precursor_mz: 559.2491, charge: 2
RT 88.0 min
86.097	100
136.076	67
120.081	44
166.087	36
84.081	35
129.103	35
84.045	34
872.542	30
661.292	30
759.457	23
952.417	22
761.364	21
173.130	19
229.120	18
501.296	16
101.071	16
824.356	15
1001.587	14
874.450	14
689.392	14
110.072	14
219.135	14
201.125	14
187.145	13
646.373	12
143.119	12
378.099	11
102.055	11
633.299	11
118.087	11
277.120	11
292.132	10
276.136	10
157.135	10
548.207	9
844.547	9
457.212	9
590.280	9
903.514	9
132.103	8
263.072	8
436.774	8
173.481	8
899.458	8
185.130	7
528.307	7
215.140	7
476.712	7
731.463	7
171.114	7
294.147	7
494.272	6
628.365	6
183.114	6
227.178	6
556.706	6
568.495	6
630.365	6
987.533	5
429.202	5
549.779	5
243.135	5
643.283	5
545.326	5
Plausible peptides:
1. GLM(+15.99)DDIYQF, 0.99
Monoisotopic mass: 1116.4798 Da
Precursor error: +3.5 ppm
Matched intensity: 47%
Cleavages seen: 5 of 8
Species: Homo sapiens
Neutral mass: 1116.484 Da
Order taken from the database: G1-L2, M3-D5
Fragment matches:
| m/z | ion |
|---|---|
| 86.097 | imm. L/I |
| 136.076 | imm. Y |
| 120.081 | imm. F |
| 166.087 | y1 |
| 84.045 | imm. Q-NH3 |
| 661.292 | b6 |
| 952.417 | b8 |
| 101.071 | imm. Q |
| 824.356 | b7 |
| 143.119 | a2 |
| 378.099 | M(+15.99)DD internal |
| 633.299 | a6 |
| 277.120 | y2-NH3 |
| 276.136 | y2-H2O |
| 548.207 | b5 |
| 457.212 | y3 |
| 171.114 | b2 |
| 294.147 | y2 |
| 643.283 | b6-H2O |
Another precursor seems to contribute: RIFQTLLEV, charge 2, m/z 559.83; its peaks: y1 118.087, b4 545.326, b5 646.373, b6 759.457, b7 872.542, b8 1001.587

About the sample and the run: organism=Homo sapiens. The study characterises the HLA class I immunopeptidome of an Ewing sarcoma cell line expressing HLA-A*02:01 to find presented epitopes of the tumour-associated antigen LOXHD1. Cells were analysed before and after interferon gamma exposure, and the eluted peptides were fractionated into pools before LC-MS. The sample: run type: fraction series; strain: SK-N-MC expressing HLA-A*02:01; material: cells; health: Ewing sarcoma; treatment: interferon gamma; dose: 100 IU/mL; time: 24 h; extract: HLA class I peptides (bb7.2 immunoprecipitation); fraction: 3. No protease digestion was performed before the peptides were measured. The instrument was Orbitrap Fusion, and the fragmentation method was HCD.